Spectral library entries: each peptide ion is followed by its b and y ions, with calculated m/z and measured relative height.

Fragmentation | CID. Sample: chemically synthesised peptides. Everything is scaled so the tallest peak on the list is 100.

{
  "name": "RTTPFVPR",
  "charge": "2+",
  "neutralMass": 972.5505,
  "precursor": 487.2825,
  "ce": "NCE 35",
  "peak_list": [[175.12, 19, "y1"], [258.16, 4, "b2"], [259.66, 1, "y4^2+"], [272.17, 21, "y2"], [302.17, 1, "b5^2+"], [308.18, 6, "y5^2+"], [359.20, 8, "b3"], [371.24, 4, "y3"], [456.26, 45, "b4"], [518.31, 4, "y4"], [603.32, 20, "b5"], [615.36, 37, "y5"], [702.39, 100, "b6"], [716.41, 24, "y6"], [799.45, 23, "b7"], [817.46, 64, "y7"]]
}

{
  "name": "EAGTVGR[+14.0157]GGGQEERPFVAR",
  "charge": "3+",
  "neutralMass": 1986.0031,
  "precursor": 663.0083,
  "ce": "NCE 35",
  "peak_list": [[246.16, 3, "y2"], [295.18, 4, "y5^2+"], [343.19, 2, "b7^2+"], [345.22, 3, "y3"], [359.16, 1, "b4"], [371.70, 2, "b8^2+"], [373.23, 33, "y6^2+"], [428.72, 10, "b10^2+"], [437.75, 100, "y7^2+"], [458.22, 2, "b5"], [492.29, 6, "y4"], [502.27, 3, "y8^2+"], [515.25, 1, "b6"], [557.27, 2, "b12^2+"], [566.30, 3, "y9^2+"], [589.35, 50, "y5"], [594.81, 6, "y10^2+"], [621.79, 4, "b13^2+"], [623.32, 6, "y11^2+"], [651.83, 65, "y12^2+"], [685.36, 6, "b7"], [699.84, 29, "b14^2+"], [736.89, 5, "y13^2+"], [742.38, 4, "b8"], [745.45, 2, "y6"], [748.37, 6, "b15^2+"], [765.40, 9, "y14^2+"], [799.41, 5, "b9"], [814.93, 3, "y15^2+"], [821.90, 3, "b16^2+"], [856.43, 6, "b10"], [865.46, 2, "y16^2+"], [871.43, 15, "b17^2+"], [874.49, 2, "y7"], [893.97, 2, "y17^2+"], [906.95, 67, "b18^2+"], [929.49, 1, "y18^2+"], [984.49, 5, "b11"], [1113.53, 32, "b12"], [1131.59, 1, "y9"], [1242.57, 7, "b13"]]
}

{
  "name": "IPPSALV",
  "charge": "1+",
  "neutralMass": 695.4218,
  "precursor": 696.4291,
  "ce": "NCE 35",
  "peak_list": [[211.14, 2, "b2"], [308.20, 3, "b3"], [395.23, 7, "b4"], [466.27, 17, "b5"], [486.29, 85, "y5"], [579.35, 100, "b6"], [583.34, 42, "y6"]]
}

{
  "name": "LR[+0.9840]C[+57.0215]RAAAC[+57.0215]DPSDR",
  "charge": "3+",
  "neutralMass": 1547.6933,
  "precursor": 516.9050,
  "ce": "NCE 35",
  "peak_list": [[175.12, 3, "y1"], [237.62, 14, "y4^2+"], [271.18, 9, "b2"], [294.16, 1, "b4^2+"], [295.13, 3, "y5^2+"], [329.68, 1, "b5^2+"], [365.19, 5, "b6^2+"], [375.15, 17, "y6^2+"], [377.18, 5, "y3"], [400.71, 9, "b7^2+"], [410.67, 8, "y7^2+"], [431.21, 1, "b3"], [446.18, 1, "y8^2+"], [474.23, 100, "y4"], [480.73, 11, "b8^2+"], [481.70, 3, "y9^2+"], [538.24, 25, "b9^2+"], [559.75, 6, "y10^2+"], [587.31, 1, "b4"], [589.26, 34, "y5"], [630.28, 1, "b11^2+"], [639.77, 96, "y11^2+"], [658.35, 2, "b5"], [687.80, 4, "b12^2+"], [718.31, 9, "y12^2+"], [729.38, 7, "b6"], [749.29, 22, "y6"], [800.42, 10, "b7"], [820.33, 12, "y7"], [891.36, 1, "y8"], [960.45, 2, "b8"], [1075.48, 3, "b9"]]
}

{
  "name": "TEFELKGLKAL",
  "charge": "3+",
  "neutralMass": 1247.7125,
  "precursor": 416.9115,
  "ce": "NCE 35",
  "peak_list": [[203.14, 11, "y2"], [231.10, 14, "b2"], [371.76, 15, "y7^2+"], [374.70, 1, "b6^2+"], [436.28, 2, "y8^2+"], [444.32, 1, "y4"], [501.34, 4, "y5"], [507.21, 3, "b4"], [509.82, 100, "y9^2+"], [574.34, 7, "y10^2+"]]
}

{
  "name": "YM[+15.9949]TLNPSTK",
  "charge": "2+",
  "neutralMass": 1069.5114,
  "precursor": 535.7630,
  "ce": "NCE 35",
  "peak_list": [[248.16, 3, "y2"], [311.11, 32, "b2"], [335.19, 2, "y3"], [412.15, 8, "b3"], [432.25, 27, "y4"], [454.23, 3, "y8^2+"], [525.24, 3, "b4"], [546.29, 11, "y5"], [639.28, 11, "b5"], [659.37, 16, "y6"], [760.42, 100, "y7"], [907.46, 5, "y8"], [924.41, 2, "b8"]]
}

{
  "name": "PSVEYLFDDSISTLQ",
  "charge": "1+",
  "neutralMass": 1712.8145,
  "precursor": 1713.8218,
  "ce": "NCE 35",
  "peak_list": [[689.35, 21, "b6"], [836.42, 50, "b7"], [878.41, 1, "y8"], [951.45, 59, "b8"], [1025.48, 17, "y9"], [1066.47, 87, "b9"], [1138.56, 9, "y10"], [1153.50, 55, "b10"], [1266.59, 87, "b11"], [1301.63, 4, "y11"], [1353.62, 15, "b12"], [1430.67, 5, "y12"], [1454.67, 32, "b13"], [1529.74, 8, "y13"], [1567.75, 100, "b14"], [1616.77, 6, "y14"]]
}

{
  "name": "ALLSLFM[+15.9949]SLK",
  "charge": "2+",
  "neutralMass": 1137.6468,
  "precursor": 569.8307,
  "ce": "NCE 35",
  "peak_list": [[185.13, 16, "b2"], [260.20, 4, "y2"], [298.21, 24, "b3"], [347.23, 13, "y3"], [385.24, 13, "b4"], [477.77, 100, "y8^2+"], [494.26, 14, "y4"], [498.33, 28, "b5"], [534.31, 8, "y9^2+"], [641.33, 76, "y5"], [645.40, 9, "b6"], [754.42, 27, "y6"], [792.43, 11, "b7"], [841.45, 86, "y7"], [879.46, 4, "b8"], [954.53, 53, "y8"], [992.55, 16, "b9"]]
}